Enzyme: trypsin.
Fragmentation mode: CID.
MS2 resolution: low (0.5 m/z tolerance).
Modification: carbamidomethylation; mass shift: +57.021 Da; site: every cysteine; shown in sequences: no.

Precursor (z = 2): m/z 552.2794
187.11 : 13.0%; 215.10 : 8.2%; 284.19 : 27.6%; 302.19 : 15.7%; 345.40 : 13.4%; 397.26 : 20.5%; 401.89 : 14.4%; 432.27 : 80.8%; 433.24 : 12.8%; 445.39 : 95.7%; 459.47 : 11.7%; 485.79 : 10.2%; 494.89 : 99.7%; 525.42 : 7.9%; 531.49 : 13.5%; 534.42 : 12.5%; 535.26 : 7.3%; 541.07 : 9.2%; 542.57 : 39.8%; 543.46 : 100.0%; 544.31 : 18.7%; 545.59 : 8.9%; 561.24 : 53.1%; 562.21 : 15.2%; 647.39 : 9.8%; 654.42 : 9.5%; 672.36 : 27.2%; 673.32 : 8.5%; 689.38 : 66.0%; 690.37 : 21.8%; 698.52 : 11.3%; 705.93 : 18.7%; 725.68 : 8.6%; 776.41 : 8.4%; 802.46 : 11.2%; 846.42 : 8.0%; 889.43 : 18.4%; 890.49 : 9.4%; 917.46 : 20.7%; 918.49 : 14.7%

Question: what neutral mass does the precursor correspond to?
Neutral mass = 2 × (m/z − 1.00728) = 1102.544 Da.

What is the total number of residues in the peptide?
The peptide has 9 residues.

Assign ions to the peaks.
{"y3": 432.27, "y4": 561.24, "y5": 689.38, "y5++": 345.40, "y6": 802.46, "y6++": 401.89, "y7": 889.43, "y7++": 445.39, "y8++": 494.89, "b2": 215.10, "b3": 302.19, "b6": 672.36, "b3-H2O": 284.19, "b4-H2O": 397.26, "b5-H2O": 525.42, "b6-H2O": 654.42, "a2": 187.11, "parent-H2O++": 543.46, "y3 M+1": 433.24, "y4 M+1": 562.21, "b6 M+1": 673.32, "y5 M+1": 690.37, "y7 M+1": 890.49}

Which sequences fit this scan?
DVSLKEPCR - 99%

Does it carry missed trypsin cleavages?
It contains 1, located after K5.

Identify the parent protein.
Mitochondrial-processing peptidase subunit beta (A0A8W8LKQ2), residues 259 to 267 (not unique: other genes encoding it, 8).

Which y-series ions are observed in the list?
y3, y4, y5, y6, y7 and y8.